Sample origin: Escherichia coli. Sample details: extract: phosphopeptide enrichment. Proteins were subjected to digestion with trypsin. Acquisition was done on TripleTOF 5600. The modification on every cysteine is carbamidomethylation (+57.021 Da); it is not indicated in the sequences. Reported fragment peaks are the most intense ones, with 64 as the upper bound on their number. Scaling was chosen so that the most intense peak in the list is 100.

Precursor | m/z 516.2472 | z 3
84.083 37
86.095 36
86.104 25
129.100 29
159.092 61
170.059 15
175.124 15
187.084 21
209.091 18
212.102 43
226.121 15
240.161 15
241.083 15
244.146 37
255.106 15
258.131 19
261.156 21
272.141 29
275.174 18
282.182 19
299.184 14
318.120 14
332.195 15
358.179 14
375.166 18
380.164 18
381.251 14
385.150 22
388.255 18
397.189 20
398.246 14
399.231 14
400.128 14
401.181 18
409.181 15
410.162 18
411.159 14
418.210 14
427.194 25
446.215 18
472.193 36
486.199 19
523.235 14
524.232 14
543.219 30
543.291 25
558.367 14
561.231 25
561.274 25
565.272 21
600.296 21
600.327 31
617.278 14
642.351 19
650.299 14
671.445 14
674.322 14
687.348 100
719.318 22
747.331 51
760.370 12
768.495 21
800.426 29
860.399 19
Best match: DKMDAWLSGPNANK (99%)
Formula: C66H103N19O22S
Error: -3.1 ppm
Share of listed intensity explained: 30%
Bonds covered: 7 of 13
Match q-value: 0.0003
Protein: D-galactose/methyl-galactoside binding periplasmic protein MglB (mglB, P0AEE5)
Position in protein: 213-226
Residues the ladder does not order: D1-M3, D4-A5, S8-G9, P10-N11, N13-K14
Explained peaks: 261.156 y2, 332.195 y3, 543.291 y5, 687.348 y7, 800.426 y8, 375.166 b3, 561.231 b5, 860.399 b7, 226.121 b2-H2O, 472.193 b4-H2O, 543.219 b5-H2O, 86.095 Imm-L/I, 159.092 Imm-W